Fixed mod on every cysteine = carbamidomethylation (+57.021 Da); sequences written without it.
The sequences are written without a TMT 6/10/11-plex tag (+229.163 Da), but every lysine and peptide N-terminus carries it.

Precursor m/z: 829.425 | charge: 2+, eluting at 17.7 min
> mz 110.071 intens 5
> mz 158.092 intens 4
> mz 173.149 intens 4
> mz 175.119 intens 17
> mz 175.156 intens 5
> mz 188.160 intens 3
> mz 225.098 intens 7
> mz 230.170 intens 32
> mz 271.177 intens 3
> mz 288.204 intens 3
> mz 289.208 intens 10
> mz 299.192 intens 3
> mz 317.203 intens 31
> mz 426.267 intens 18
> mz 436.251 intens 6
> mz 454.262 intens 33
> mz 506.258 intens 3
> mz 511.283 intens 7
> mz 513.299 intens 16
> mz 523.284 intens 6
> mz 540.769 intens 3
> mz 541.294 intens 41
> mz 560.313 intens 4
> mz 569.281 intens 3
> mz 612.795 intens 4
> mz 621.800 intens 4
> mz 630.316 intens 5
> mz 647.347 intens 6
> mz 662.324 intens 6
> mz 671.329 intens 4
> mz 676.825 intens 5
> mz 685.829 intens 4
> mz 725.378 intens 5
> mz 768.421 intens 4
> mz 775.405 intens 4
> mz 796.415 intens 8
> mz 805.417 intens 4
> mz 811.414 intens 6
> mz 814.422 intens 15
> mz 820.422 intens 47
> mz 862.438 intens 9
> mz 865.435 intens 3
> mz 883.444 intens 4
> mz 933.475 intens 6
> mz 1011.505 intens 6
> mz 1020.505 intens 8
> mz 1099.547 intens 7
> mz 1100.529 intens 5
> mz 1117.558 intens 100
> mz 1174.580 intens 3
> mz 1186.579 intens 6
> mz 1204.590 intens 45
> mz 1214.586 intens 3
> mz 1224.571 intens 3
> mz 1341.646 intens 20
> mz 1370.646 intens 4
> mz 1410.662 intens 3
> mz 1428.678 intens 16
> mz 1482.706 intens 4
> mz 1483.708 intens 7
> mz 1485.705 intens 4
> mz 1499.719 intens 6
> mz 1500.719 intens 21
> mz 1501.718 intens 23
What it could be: {"SHSPSASQSGSQLR": "very strong"}
Theoretical neutral mass: 1656.8383 Da | Bond coverage: 12 of 13 | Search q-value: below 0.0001
Peaks accounted for:
| m/z | ion |
|---|---|
| 110.07 | H immonium |
| 158.09 | y(1)-NH3 |
| 175.12 | y(1) |
| 225.10 | internal HS |
| 230.17 | cleaved tag |
| 271.18 | y(2)-NH3 |
| 288.20 | y(2) |
| 289.21 | a(1) |
| 317.20 | b(1) |
| 426.27 | a(2) |
| 436.25 | b(2)-H2O |
| 454.26 | b(2) |
| 506.26 | b(8)++ |
| 513.30 | a(3) |
| 523.28 | b(3)-H2O |
| 540.77 | b(9)-H2O++ |
| 541.29 | b(3) |
| 560.31 | y(5) |
| 569.28 | b(10)-H2O++ |
| 612.80 | b(11)-H2O++ |
| 621.80 | b(11)++ |
| 630.32 | y(6)-NH3 |
| 647.35 | y(6) |
| 662.32 | y(13)-H2O++ |
| 671.33 | y(13)++ |
| 676.83 | b(12)-H2O++ |
| 685.83 | b(12)++ |
| 725.38 | b(5) |
| 768.42 | a(6) |
| 775.41 | y(7) |
| 796.42 | b(6) |
| 820.42 | prec-H2O++ |
| 862.44 | y(8) |
| 865.44 | b(7)-H2O |
| 883.44 | b(7) |
| 933.48 | y(9) |
| 1011.51 | b(8) |
| 1020.51 | y(10) |
| 1099.55 | y(11)-H2O |
| 1100.53 | y(11)-NH3 |
| 1117.56 | y(11) |
| 1186.58 | y(12)-H2O |
| 1204.59 | y(12) |
| 1224.57 | b(11)-H2O |
| 1341.65 | y(13) |
| 1370.65 | b(12) |

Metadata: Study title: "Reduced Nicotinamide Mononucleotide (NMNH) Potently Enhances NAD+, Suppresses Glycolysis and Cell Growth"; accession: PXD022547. Material from Homo sapiens was analysed. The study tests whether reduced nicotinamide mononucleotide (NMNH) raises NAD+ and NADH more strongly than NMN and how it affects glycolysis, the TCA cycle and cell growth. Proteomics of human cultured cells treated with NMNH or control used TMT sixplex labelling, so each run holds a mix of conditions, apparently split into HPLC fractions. Recorded for this sample: material: cultured cells. The protein sample was treated with trypsin for digestion. How were the spectra acquired? On Orbitrap Fusion Lumos, using HCD.